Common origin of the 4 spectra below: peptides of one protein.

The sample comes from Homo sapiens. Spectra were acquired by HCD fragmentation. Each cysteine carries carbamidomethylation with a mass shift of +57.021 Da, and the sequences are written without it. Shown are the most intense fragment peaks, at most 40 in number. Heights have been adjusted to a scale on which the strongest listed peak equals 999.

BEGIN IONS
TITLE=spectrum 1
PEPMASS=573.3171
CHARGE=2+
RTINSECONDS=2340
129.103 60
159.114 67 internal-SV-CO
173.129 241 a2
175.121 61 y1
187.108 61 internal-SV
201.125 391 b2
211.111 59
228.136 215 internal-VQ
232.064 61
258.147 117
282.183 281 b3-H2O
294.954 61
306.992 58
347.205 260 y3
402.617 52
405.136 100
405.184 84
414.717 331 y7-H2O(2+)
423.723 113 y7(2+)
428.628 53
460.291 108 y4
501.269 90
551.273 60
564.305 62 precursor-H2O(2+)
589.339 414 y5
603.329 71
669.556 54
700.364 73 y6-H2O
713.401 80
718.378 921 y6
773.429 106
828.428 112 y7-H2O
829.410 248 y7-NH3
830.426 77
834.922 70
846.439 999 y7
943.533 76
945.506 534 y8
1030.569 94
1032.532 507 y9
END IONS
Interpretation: ISVQEEITAR
Posterior probability: 99%

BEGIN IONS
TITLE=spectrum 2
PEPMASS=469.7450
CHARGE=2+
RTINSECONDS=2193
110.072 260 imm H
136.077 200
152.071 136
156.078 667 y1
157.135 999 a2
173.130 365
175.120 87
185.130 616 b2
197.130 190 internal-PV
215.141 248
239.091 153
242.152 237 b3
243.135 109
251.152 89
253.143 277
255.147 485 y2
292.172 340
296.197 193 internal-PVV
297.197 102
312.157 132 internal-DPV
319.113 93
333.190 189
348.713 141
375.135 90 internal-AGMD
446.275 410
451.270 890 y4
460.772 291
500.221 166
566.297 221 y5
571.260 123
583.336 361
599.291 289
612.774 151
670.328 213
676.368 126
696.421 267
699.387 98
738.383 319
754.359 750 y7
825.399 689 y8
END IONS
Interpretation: IAGMDPVVH
Posterior probability: 99%

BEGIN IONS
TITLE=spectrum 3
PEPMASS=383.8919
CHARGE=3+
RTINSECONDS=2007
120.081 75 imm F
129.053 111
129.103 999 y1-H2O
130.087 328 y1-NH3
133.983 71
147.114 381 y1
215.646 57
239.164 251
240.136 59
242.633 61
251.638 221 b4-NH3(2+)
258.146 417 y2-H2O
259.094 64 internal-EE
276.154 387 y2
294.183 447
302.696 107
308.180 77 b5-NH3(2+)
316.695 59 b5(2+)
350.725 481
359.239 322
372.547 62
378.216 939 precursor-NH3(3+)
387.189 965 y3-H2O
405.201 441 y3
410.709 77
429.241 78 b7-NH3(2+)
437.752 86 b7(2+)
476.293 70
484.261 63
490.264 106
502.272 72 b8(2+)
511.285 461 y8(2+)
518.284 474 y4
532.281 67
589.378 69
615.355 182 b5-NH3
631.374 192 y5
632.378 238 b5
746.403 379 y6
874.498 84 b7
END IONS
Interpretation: KFKDLIEEK
Posterior probability: 99%

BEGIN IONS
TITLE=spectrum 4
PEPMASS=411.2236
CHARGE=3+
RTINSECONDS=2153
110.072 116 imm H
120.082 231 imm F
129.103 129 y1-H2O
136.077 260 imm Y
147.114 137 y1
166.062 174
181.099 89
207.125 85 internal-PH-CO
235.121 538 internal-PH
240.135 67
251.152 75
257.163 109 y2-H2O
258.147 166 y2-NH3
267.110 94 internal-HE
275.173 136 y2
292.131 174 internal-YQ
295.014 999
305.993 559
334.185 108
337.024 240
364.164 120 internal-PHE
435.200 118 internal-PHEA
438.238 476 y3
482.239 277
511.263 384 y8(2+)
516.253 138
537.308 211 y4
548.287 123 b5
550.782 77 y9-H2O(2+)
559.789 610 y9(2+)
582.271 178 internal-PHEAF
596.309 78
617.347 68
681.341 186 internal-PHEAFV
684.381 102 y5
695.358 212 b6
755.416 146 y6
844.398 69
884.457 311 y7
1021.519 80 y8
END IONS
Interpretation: IPHEAFVYQK
Posterior probability: 99%

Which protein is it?
4'-phosphopantetheine phosphatase (PANK4, Q9NVE7).

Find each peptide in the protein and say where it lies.
ISVQEEITAR (81-90), KFKDLIEEK (129-137), IPHEAFVYQK (162-171), IAGMDPVVH (672-680).

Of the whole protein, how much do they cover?
5% coverage, from 38 of 773 residues.